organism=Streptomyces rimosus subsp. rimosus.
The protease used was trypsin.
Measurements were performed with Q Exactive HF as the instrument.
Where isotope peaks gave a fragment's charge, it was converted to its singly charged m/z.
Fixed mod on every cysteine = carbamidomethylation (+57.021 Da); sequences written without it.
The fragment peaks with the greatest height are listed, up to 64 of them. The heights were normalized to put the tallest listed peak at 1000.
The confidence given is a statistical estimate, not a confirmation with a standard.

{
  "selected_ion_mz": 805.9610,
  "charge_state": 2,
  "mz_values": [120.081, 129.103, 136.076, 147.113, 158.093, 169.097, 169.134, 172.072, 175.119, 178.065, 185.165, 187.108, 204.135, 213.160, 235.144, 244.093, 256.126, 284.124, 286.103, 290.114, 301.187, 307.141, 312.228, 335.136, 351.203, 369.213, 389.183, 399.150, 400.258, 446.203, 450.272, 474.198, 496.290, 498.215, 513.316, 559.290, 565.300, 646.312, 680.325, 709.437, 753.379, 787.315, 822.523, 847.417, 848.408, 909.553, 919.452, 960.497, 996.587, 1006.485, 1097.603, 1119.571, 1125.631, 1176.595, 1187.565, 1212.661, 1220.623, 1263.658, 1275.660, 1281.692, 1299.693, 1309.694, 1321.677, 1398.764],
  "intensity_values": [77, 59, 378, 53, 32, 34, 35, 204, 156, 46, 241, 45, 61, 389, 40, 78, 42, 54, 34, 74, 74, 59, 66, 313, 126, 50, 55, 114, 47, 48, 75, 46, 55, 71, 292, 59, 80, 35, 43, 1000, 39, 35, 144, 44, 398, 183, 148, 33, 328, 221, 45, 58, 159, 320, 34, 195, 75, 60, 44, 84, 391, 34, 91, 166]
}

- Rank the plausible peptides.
  LVVSSESSLPVPAGLR 0.99

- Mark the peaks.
  y(1) at 175.119, y(5) at 513.316, y(7) at 709.437, y(8) at 822.523, y(9) at 909.553, y(10) at 996.587, y(11) at 1125.631, y(12) at 1212.661, y(13) at 1299.693, y(14) at 1398.764, b(2) at 213.160, b(3) at 312.228, y(1)-NH3 at 158.093, y(5)-NH3 at 496.290, y(13)-H2O at 1281.692, a(2) at 185.165, int. PA at 169.097, int. VS at 187.108

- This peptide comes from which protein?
  Sporulation and cell division protein (SRIMR7_34105, A0ABY3ZCR2), residues 13 to 28.

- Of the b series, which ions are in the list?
  b2 and b3.

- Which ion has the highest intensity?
  The annotation at m/z 709.437 is y(7), which stands for the last 7 residues (PVPAGLR), charge 1+.